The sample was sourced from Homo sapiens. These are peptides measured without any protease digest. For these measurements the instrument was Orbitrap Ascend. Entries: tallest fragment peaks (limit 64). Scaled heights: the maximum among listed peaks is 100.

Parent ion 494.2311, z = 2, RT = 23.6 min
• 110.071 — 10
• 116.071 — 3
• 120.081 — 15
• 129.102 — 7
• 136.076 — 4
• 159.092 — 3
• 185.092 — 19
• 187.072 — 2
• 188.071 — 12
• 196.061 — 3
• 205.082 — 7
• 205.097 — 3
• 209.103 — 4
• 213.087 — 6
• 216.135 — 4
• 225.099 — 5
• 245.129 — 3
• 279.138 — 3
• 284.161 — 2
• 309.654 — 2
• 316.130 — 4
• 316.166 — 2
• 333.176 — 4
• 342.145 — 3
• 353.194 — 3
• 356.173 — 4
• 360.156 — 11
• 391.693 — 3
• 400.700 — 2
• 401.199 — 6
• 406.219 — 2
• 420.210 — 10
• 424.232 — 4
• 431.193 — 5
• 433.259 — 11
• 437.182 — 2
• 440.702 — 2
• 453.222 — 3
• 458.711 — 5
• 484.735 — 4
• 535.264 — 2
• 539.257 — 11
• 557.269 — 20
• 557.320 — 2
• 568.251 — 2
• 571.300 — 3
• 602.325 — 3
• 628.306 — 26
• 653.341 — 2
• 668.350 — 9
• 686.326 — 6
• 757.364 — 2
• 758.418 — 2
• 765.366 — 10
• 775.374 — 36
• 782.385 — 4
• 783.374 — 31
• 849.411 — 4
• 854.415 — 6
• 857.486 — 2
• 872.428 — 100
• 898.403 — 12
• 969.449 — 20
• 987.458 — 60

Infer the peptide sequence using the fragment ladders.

Since the precursor at m/z 494.2311 has charge 2+, its neutral mass is 986.448 Da.

With water plus a proton (19.018) as the starting point, the y ladder from the C-terminus reads:
y 205.082: +186.064 = tentatively W, or A + D, or E + G, order unknown
y 333.176: +128.094 = K
y 420.210: +87.034 = S
y 557.269: +137.059 = H
y 628.306: +71.037 = A
y 775.374: +147.068 = F
y 872.428: +97.054 = P
Last y ion to MH+: 115.03 = D

b series, reading in from the N-terminus, initial value a proton (1.007):
b2 213.087: +212.080 = tentatively D + P, order unknown
b3 360.156: +147.069 = F
b4 431.193: +71.037 = A
b5 568.251: +137.058 = H
b7 783.374: +215.123 = tentatively K + S, order unknown
b8 898.403: +115.029 = D
The whole peptide (MH+ - H2O) lies 71.04 above the last b ion, matching A

The match is DPFAHSKDA (calculated mass 986.446 Da).

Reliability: confident
Matched peaks:
110.07 immonium H
120.08 immonium F
185.09 a2+
187.07 y2-H2O+
205.08 y2+
209.10 int(AH)
213.09 b2+
216.14 int(SK)
225.10 int(HS)
245.13 int(PF)
279.14 y5++
316.17 int(PFA)
333.18 y3+
342.15 b3-H2O+
353.19 int(HSK)
356.17 int(FAH)
360.16 b3+
420.21 y4+
424.23 int(AHSK)
431.19 b4+
440.70 b8-H2O++
453.22 int(PFAH)
539.26 y5-H2O+
557.27 y5+
568.25 b5+
628.31 y6+
668.35 int(PFAHSK)
757.36 y7-H2O+
765.37 b7-H2O+
775.37 y7+
783.37 b7+
854.42 y8-H2O+
872.43 y8+
898.40 b8+
987.46 precursor+